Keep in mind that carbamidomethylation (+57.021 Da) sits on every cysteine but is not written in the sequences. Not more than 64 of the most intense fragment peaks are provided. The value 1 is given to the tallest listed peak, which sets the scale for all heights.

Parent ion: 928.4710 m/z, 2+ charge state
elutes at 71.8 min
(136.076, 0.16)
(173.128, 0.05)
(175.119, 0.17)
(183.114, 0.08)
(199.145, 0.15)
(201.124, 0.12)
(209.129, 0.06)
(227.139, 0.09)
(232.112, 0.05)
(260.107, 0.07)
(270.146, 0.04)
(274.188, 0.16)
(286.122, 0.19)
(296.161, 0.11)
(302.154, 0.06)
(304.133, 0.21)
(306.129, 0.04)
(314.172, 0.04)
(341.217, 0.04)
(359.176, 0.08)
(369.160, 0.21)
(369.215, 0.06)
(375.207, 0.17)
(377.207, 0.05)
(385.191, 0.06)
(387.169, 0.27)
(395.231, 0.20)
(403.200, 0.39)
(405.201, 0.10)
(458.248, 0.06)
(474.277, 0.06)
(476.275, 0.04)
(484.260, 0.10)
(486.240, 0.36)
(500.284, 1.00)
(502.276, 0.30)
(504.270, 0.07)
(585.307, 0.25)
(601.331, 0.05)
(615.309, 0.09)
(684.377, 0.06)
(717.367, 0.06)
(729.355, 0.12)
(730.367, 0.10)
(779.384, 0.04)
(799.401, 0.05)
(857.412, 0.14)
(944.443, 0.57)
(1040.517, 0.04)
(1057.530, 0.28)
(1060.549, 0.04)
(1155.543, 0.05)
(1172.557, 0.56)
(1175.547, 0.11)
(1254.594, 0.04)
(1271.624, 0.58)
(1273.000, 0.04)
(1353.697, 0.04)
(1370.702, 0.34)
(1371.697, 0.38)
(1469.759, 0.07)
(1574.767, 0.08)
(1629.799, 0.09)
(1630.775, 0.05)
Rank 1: (+26.02)-VTCVVVDISQNDPEVR
Match confidence: 85%
Close rivals: another sequence or form [15%]
Modified residues: an acetaldehyde adduct on the N-terminus
Calculated mass: 1854.9146 Da
Error: +6.9 ppm
Share of listed intensity explained: 67%
Bonds covered: 13 of 15
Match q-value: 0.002
Residues the ladder does not order: V1-T2, P13-E14
Annotated peaks:
y4 500.284
y11 1271.624
y8 944.443
y10 1172.557
y12 M+1 1371.697
b4 486.240
y12 1370.702
y9 1057.530
b3 387.169
b5 585.307
b3-H2O 369.160
y1 175.119
y2 274.188
a2 199.145
y7 857.412
internal IS 201.124
y6 729.355
y14 1629.799
y5 615.309
b2 227.139
internal IS-H2O 183.114
a3 359.176
y13 1469.759
internal CV 260.107
b2-H2O 209.129
b6 684.377
internal CV-CO 232.112
internal IS-CO 173.128
b7 799.401
internal VVD 314.172
y11-NH3 1254.594

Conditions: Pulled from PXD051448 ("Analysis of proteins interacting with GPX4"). The sample was sourced from Homo sapiens. The study identifies proteins that interact with GPX4. A375 and 293T cells were infected with lentivirus encoding Flag-GPX4 or empty vector, and Flag-tagged complexes were enriched with anti-Flag magnetic beads and analysed by LC-MS/MS, with the empty vector as pull-down control in each cell line. Conditions of this sample: strain: HEK293T; material: cell lysate; genotype: empty vector; extract: anti-Flag immunoprecipitation. The proteins had been digested by trypsin. Acquisition details: instrument LTQ Orbitrap, fragmentation HCD.